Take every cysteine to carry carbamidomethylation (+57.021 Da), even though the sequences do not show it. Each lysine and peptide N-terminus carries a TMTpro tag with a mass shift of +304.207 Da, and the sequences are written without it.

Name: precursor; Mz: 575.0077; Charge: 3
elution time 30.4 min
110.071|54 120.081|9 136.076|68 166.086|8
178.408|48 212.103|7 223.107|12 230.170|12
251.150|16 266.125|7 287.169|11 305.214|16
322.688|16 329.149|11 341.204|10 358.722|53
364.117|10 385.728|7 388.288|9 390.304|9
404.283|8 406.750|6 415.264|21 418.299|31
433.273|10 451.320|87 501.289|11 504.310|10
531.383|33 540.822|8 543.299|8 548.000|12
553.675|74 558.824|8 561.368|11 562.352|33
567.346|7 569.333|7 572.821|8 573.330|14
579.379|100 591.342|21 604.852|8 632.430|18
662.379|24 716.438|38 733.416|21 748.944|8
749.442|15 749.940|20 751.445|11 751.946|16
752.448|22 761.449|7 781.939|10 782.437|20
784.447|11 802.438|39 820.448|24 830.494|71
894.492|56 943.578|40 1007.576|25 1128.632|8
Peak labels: 451.320 = y1 | 579.379 = y2 | 716.438 = y3 | 358.722 = y3(2+) | 415.264 = y4(2+) | 418.299 = b1 | 531.383 = b2 | 632.430 = b3 | 894.492 = b5 | 1007.576 = b6 | 572.821 = b7(2+) | 561.368 = y2-H2O | 562.352 = y2-NH3 | 406.750 = y4-NH3(2+) | 1128.632 = y7-CH4SO | 761.449 = b4-H2O | 830.494 = b5-CH4SO | 943.578 = b6-CH4SO | 390.304 = a1 | 553.675 = p-CH4SO(3+) | 569.333 = p-NH3(3+) | 251.150 = int LH | 266.125 = int HQ | 364.117 = int TM[Oxidation]D | 110.071 = Imm-H | 305.214 = whole tag
Call: IITM[Oxidation]DLHQK
Reliability: very likely
Other contenders: LITM[Oxidation]DLHQK - long shot
PTMs: oxidation on M4 | Formula: C64[13C]14H133N15[15N]4O21S | Precursor mass error: +1.0 ppm | Explained intensity: 59% | Backbone bonds with an ion: 7 of 8 | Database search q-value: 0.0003 | Termini: one end was not made by the enzyme

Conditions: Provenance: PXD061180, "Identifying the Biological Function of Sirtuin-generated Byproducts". The analysed material came from Homo sapiens. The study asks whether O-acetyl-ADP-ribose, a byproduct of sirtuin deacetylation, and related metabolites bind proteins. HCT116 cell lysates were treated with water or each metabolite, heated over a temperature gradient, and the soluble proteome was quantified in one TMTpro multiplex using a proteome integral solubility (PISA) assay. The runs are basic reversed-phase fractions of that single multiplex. Sample details: strain: HCT116; material: cell lysate; extract: soluble fraction after 48-58 °C heat gradient; multiplexed treatments: water control, O-acetyl-ADP-ribose, ADP-ribose, nicotinamide, NAD, AMP (1 mM each). Proteolysis was carried out with trypsin. Instrument: Orbitrap Fusion Lumos (fragmentation by HCD).